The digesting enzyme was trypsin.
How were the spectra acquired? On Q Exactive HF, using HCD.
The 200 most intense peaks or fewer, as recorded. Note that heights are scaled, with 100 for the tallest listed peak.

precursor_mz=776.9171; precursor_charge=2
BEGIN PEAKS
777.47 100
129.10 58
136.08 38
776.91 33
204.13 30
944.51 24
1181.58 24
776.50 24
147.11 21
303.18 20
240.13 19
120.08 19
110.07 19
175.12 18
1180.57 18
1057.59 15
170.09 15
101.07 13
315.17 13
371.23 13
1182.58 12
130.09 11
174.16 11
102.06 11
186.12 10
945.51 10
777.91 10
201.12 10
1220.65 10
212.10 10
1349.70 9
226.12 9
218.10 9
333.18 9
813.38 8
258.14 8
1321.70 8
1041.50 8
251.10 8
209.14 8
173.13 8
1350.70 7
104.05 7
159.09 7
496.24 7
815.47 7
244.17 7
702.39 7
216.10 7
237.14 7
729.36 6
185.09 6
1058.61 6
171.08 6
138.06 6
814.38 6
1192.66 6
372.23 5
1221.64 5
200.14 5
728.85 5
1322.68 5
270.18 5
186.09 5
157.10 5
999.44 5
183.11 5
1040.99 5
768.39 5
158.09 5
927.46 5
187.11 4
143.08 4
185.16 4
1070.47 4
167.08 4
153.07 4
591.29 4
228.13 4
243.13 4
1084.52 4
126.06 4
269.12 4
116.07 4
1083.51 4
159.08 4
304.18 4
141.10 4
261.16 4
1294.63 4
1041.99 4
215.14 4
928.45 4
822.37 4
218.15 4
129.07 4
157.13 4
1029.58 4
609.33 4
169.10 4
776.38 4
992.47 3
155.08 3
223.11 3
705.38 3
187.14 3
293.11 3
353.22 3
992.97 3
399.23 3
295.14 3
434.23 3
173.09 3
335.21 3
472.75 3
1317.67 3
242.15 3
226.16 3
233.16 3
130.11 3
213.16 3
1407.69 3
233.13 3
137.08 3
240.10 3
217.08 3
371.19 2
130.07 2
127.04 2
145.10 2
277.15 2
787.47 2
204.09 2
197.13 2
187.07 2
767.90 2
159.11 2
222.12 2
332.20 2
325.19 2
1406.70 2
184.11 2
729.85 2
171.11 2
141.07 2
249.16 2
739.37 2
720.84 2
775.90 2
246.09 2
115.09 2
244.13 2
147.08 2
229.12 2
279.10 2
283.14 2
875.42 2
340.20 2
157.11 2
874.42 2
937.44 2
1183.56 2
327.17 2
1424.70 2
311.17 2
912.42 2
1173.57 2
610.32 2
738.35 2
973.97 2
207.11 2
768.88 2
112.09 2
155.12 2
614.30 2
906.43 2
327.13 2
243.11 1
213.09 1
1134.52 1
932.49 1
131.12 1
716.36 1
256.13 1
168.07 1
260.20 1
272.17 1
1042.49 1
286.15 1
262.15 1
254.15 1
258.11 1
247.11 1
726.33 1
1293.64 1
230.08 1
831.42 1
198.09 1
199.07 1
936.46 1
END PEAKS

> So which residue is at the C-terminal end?
Lysine, symbol K.

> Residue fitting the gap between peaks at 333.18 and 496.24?
With a residue mass of 163.06, tyrosine (Y) matches the gap of 163.06.

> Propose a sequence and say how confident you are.
RTEITTIELYEGK [secure, 99%]

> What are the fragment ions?
imm E at 102.06; imm R-NH3 at 112.09; y1-H2O at 129.10; y1-NH3 at 130.09; y1-H2O+i at 130.11; imm Y at 136.08; imm Y+i at 137.08; y1 at 147.11; y2-H2O at 186.12; y2-NH3 at 187.11; y2 at 204.13; y3-H2O at 315.17; y3 at 333.18; b7-H2O^2 at 399.23; b8^2 at 472.75; y4 at 496.24; y5 at 609.33; b6 at 702.39; precursor-H2O^2 at 767.90; precursor^2 at 776.91; a7 at 787.47; b7 at 815.47; b8 at 944.51; b8+i at 945.51; b9 at 1057.59; b9+i at 1058.61; a10 at 1192.66; b10 at 1220.65; a11 at 1321.70; b11 at 1349.70; b11+i at 1350.70; b12 at 1406.70

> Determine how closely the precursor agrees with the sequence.
The theoretical m/z is 776.9145, which gives an error of +3.4 ppm.

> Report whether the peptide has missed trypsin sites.
It contains 1, located after R1.

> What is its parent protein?
ER membrane protein complex subunit 1 (EMC1, Q9VHY6), residues 724 to 736 (not unique: other genes encoding it, 1).

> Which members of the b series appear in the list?
b6, b7, b8, b9, b10, b11 and b12.